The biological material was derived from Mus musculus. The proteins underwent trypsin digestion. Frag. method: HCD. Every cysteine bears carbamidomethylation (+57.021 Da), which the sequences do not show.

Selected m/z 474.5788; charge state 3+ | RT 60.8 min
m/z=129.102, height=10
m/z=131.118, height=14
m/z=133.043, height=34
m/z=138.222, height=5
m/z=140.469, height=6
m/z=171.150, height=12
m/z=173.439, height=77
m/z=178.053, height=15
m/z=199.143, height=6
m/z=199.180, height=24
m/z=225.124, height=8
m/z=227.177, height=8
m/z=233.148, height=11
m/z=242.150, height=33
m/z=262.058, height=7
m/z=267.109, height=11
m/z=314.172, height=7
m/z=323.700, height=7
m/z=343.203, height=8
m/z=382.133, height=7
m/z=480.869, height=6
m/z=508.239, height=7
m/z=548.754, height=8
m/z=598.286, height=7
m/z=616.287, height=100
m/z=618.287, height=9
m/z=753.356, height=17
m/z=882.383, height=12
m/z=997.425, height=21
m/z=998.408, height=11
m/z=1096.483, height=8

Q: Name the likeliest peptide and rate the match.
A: LLVVDEHPSCPR, high, 99%

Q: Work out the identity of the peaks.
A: 616.287 y5 | 753.356 y6 | 882.383 y7 | 997.425 y8 | 1096.483 y9 | 548.754 y9^2+ | 598.286 y10^2+ | 227.177 b2 | 199.180 a2 | 314.172 int(VVD) | 133.043 imm. C(cam)

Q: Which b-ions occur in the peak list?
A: b2.

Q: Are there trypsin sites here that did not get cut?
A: The peptide contains none.

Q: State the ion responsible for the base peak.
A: The peak at m/z 616.287 belongs to y5, i.e. the last 5 residues (PSCPR), charge 1+.

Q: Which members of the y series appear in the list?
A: y5, y6, y7, y8, y9 and y10.